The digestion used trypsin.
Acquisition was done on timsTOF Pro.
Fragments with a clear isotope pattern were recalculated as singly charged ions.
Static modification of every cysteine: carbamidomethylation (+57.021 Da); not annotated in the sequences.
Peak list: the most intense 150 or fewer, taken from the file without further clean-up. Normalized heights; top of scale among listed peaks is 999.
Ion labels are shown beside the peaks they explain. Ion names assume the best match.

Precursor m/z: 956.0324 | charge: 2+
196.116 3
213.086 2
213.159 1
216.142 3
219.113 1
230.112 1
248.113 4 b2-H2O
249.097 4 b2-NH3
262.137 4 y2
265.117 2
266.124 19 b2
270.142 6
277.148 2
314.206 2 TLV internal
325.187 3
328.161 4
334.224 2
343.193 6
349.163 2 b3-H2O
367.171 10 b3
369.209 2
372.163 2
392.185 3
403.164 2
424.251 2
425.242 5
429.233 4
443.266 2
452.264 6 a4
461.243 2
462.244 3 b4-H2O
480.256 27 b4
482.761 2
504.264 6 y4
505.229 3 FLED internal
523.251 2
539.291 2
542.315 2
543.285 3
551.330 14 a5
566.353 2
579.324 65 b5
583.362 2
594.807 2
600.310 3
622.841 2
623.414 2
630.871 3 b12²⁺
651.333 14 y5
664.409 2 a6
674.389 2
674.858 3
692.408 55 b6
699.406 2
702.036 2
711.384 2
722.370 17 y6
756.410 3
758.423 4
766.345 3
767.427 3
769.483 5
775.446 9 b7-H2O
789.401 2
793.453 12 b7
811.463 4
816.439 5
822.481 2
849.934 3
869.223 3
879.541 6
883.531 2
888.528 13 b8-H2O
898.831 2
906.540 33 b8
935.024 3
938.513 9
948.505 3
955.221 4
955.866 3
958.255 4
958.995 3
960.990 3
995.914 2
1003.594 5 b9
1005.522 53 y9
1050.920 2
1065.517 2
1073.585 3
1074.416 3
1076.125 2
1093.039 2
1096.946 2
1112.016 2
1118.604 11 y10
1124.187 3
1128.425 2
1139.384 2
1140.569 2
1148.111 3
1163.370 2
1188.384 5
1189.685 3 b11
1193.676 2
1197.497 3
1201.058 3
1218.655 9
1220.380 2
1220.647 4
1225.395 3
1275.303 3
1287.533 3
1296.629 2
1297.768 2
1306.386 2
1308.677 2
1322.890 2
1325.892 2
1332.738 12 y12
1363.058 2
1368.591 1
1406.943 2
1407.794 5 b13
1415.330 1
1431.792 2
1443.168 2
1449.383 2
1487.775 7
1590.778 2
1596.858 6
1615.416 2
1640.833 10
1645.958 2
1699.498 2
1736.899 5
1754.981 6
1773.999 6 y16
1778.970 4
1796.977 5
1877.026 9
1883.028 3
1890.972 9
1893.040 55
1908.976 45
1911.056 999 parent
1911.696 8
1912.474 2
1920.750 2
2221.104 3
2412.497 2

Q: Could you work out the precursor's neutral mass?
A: Neutral mass = 2 × (m/z − 1.00728) = 1910.050 Da.

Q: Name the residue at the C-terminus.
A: The residue is lysine (K).

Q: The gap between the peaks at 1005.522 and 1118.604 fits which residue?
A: Delta = 113.082; match: leucine or isoleucine (L/I) (residue mass 113.084).

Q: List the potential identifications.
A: HQTLVLTLPSVAFLEDK (confidence 0.99)